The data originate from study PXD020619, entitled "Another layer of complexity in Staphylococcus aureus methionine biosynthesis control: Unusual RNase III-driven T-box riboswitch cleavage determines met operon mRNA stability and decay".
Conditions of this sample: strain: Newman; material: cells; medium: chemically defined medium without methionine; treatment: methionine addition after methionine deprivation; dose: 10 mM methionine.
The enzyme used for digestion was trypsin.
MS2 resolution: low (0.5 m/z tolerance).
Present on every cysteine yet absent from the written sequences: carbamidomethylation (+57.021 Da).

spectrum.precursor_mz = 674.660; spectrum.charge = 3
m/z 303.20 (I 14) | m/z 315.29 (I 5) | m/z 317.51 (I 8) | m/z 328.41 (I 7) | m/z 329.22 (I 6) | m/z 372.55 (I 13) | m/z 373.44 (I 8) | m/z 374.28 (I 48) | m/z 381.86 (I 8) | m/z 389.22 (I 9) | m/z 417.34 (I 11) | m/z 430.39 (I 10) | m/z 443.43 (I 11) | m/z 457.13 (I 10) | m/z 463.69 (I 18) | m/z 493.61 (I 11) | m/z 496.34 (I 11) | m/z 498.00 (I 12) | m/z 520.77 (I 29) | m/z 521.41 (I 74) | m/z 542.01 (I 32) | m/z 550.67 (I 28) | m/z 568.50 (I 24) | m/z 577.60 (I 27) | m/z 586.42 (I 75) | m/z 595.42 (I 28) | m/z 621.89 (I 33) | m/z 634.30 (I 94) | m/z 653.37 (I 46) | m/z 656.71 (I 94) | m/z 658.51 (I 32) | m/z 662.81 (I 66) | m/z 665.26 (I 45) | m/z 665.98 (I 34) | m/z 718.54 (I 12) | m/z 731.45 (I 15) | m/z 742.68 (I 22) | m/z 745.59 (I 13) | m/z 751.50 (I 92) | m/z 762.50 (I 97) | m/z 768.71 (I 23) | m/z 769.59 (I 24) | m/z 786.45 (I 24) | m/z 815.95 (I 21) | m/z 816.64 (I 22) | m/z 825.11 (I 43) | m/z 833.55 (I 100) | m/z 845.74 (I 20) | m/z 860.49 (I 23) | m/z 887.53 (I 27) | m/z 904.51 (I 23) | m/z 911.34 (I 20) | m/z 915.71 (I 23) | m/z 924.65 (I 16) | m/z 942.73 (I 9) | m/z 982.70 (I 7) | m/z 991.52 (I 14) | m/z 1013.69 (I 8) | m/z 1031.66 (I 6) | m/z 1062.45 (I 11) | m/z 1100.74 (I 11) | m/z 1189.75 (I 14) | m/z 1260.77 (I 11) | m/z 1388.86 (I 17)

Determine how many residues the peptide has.
Residues: 21.

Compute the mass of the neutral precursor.
First m/z − 1.00728, then × 3: 2020.958 Da.

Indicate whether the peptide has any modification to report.
Yes. Modification entry: oxidation on M18.

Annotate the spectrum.
303.20 is y2, 315.29 is b3, 374.28 is y3, 381.86 is y6^2+, 417.34 is y7^2+, 496.34 is y9^2+, 521.41 is y4, 568.50 is y11^2+, 586.42 is b14-18^2+, 595.42 is b14^2+, 621.89 is b15-18^2+, 634.30 is y5, 658.51 is b7, 718.54 is y15^2+, 742.68 is b17-18^2+, 751.50 is b17^2+, 762.50 is y6, 786.45 is b9, 815.95 is b18-18^2+, 825.11 is b18^2+, 833.55 is y7, 860.49 is b19^2+, 887.53 is b10, 904.51 is y8, 915.71 is b20-18^2+, 924.65 is b20^2+, 991.52 is y9, 1031.66 is b12, 1189.75 is b14, 1260.77 is b15, 1388.86 is b16

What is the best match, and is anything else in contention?
1. LSNGNTAGATGSSAAQIM[+15.9949]AQR: almost certain, 99%

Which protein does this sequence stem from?
Probable transglycosylase IsaA (isaA, A6QK59), residues 148 to 168.

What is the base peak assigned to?
The peak at m/z 833.55 comes from y7, that is, the last 7 residues (AQIMAQR), charge 1+.